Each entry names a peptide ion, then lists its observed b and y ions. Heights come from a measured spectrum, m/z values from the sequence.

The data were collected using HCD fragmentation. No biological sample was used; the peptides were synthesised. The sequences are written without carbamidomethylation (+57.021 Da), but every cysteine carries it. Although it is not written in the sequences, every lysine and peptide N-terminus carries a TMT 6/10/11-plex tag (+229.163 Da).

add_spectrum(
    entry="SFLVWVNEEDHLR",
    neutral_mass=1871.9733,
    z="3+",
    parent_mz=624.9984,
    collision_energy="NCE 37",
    peak_list=[(175.119, 10, "y1+"), (213.135, 2, "y3++"), (270.648, 1, "y4++"), (288.203, 5, "y2+"), (317.202, 4, "b1+"), (425.262, 31, "y3+"), (456.712, 3, "y7++"), (464.271, 25, "b2+"), (506.246, 1, "y8++"), (540.289, 9, "y4+"), (577.355, 71, "b3+"), (669.331, 14, "y5+"), (676.423, 100, "b4+"), (798.374, 13, "y6+"), (862.502, 23, "b5+"), (912.417, 49, "y7+"), (961.571, 2, "b6+"), (1011.485, 20, "y8+"), (1197.565, 7, "y9+")]
)

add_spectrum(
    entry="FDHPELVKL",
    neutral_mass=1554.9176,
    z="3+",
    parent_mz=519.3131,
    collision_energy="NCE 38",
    peak_list=[(315.166, 16, "b3++"), (363.692, 4, "b4++"), (377.239, 7, "b1+"), (428.214, 45, "b5++"), (464.307, 9, "y6++"), (484.756, 12, "b6++"), (489.360, 55, "y2+"), (492.266, 100, "b2+"), (534.290, 2, "b7++"), (588.428, 41, "y3+"), (629.324, 79, "b3+"), (701.512, 38, "y4+"), (830.555, 17, "y5+"), (855.420, 2, "b5+"), (927.608, 8, "y6+")]
)

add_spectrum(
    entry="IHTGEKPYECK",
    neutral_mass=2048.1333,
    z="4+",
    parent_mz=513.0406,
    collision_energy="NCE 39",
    peak_list=[(240.660, 43, "b2++"), (268.657, 8, "y2++"), (291.184, 25, "b3++"), (319.695, 26, "b4++"), (343.254, 80, "b1+"), (375.566, 49, "b6+++"), (376.276, 68, "y1+"), (384.216, 40, "b5++"), (407.917, 10, "b7+++"), (462.271, 3, "b8+++"), (463.236, 20, "y5++"), (480.313, 65, "b2+"), (536.306, 100, "y2+"), (562.845, 77, "b6++"), (569.636, 3, "y10+++"), (581.361, 5, "b3+"), (638.382, 7, "b4+"), (641.865, 22, "y6++"), (665.349, 77, "y3+"), (692.903, 6, "b8++"), (706.386, 9, "y7++"), (734.897, 31, "y8++"), (757.424, 5, "b9++"), (767.425, 16, "b5+"), (785.421, 13, "y9++"), (828.412, 44, "y4+"), (925.465, 40, "y5+")]
)

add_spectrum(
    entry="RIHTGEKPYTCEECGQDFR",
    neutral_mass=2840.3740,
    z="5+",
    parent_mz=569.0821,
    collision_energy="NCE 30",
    peak_list=[(175.119, 24, "y1+"), (308.514, 2, "b6+++"), (318.711, 2, "b3++"), (322.187, 98, "y2+"), (391.666, 12, "y6++"), (427.599, 81, "b7+++"), (437.214, 36, "y3+"), (459.950, 8, "b8+++"), (462.267, 6, "b6++"), (514.305, 64, "b9+++"), (547.987, 68, "b10+++"), (565.273, 19, "y4+"), (601.331, 30, "b11+++"), (622.294, 100, "y5+"), (640.896, 8, "b7++"), (644.345, 61, "b12+++"), (687.359, 48, "b13+++"), (782.325, 81, "y6+"), (911.368, 20, "y7+"), (1040.410, 6, "y8+")]
)

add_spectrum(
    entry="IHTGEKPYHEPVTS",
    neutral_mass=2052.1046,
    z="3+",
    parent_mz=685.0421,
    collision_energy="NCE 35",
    peak_list=[(207.098, 20, "y2+"), (306.166, 2, "y3+"), (343.254, 20, "b1+"), (384.216, 2, "b5++"), (403.219, 26, "y4+"), (480.313, 12, "b2+"), (532.261, 2, "y5+"), (562.845, 73, "b6++"), (581.361, 5, "b3+"), (611.371, 7, "b7++"), (669.320, 2, "y6+"), (692.903, 74, "b8++"), (761.433, 70, "b9++"), (767.425, 11, "b5+"), (787.407, 1, "y12++"), (825.954, 100, "b10++"), (855.936, 2, "y13++"), (874.480, 3, "b11++"), (924.014, 3, "b12++"), (929.436, 2, "y8+"), (1124.683, 3, "b6+"), (1384.799, 1, "b8+")]
)

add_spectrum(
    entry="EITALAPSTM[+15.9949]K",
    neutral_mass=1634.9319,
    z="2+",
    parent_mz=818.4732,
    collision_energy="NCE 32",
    peak_list=[(359.213, 65, "b1+"), (376.276, 28, "y1+"), (404.725, 4, "y5++"), (472.297, 48, "b2+"), (523.311, 6, "y2+"), (573.345, 42, "b3+"), (624.359, 4, "y3+"), (644.382, 65, "b4+"), (757.466, 87, "b5+"), (808.444, 53, "y5+"), (828.503, 100, "b6+"), (879.481, 19, "y6+"), (992.565, 9, "y7+"), (1063.602, 4, "y8+"), (1164.650, 7, "y9+")]
)

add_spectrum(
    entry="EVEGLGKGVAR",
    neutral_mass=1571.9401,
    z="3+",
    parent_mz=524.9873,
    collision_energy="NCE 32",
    peak_list=[(175.119, 84, "y1+"), (246.156, 4, "y2+"), (345.224, 2, "y3+"), (359.213, 51, "b1+"), (380.256, 1, "y5++"), (402.246, 5, "y4+"), (408.766, 5, "y6++"), (458.281, 14, "b2+"), (465.308, 4, "y7++"), (493.819, 76, "y8++"), (558.340, 22, "y9++"), (586.358, 26, "b7++"), (587.324, 37, "b3+"), (607.875, 58, "y10++"), (614.869, 61, "b8++"), (644.345, 37, "b4+"), (664.403, 71, "b9++"), (699.922, 100, "b10++"), (757.429, 8, "b5+"), (814.451, 7, "b6+"), (816.525, 5, "y6+")]
)